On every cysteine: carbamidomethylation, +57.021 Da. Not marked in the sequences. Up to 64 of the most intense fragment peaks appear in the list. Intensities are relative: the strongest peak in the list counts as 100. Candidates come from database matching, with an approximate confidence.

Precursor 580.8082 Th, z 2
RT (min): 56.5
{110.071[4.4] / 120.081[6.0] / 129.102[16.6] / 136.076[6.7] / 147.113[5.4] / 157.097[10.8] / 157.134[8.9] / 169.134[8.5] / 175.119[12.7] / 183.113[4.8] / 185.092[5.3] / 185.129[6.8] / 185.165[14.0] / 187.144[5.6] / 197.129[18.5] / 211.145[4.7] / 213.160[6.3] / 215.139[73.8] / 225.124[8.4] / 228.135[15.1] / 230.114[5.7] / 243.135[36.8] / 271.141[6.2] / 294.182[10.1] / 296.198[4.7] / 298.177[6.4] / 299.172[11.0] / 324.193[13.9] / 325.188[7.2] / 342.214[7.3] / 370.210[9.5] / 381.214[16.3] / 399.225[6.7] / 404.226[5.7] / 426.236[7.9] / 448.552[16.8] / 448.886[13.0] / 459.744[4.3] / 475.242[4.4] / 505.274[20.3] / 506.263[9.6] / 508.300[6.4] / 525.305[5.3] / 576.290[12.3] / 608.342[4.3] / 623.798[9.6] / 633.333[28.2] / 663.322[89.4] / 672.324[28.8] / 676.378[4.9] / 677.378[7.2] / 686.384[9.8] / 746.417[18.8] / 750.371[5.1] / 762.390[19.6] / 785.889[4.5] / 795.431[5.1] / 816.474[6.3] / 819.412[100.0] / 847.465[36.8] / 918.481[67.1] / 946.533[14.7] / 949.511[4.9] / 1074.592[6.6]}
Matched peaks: 175.119 (y1) | 475.242 (y3) | 576.290 (y4) | 663.322 (y5) | 762.390 (y6) | 819.412 (y7) | 918.481 (y8) | 459.744 (y8++) | 243.135 (b2) | 399.225 (b4) | 225.124 (b2-H2O) | 324.193 (b3-H2O) | 381.214 (b4-H2O) | 215.139 (a2) | 129.102 (int(VG-CO)) | 157.097 (int(VG)) | 185.165 (int(IV-CO)) | 213.160 (int(IV))
Interpretation: EIVGVSTNWR
Match probability: 99%
Modifications: none; Formula: C51H81N15O16; Precursor mass error: +2.8 ppm; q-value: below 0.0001
Likely also present: AGVAAPVTQVTLQTTQR, 3+, precursor 580.99. Ions: 228.135 (b3) | 299.172 (b4) | 370.210 (b5) | 404.226 (y3) | 505.274 (y4) | 633.333 (y5) | 746.417 (y6) | 847.465 (y7) | 946.533 (y8) | 1074.592 (y9)

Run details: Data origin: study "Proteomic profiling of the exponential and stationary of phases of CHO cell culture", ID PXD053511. Source species: Cricetulus griseus. The sample: strain: CHO-K1GS (non-antibody producing); material: cell pellet; medium: CD FortiCHO with 4 mM L-glutamine; treatment: cycloheximide before harvest; dose: 100 µg/ml for 5 min; time: 96 h (exponential phase). The protease used was trypsin. Which instrument and fragmentation? Orbitrap Eclipse and HCD.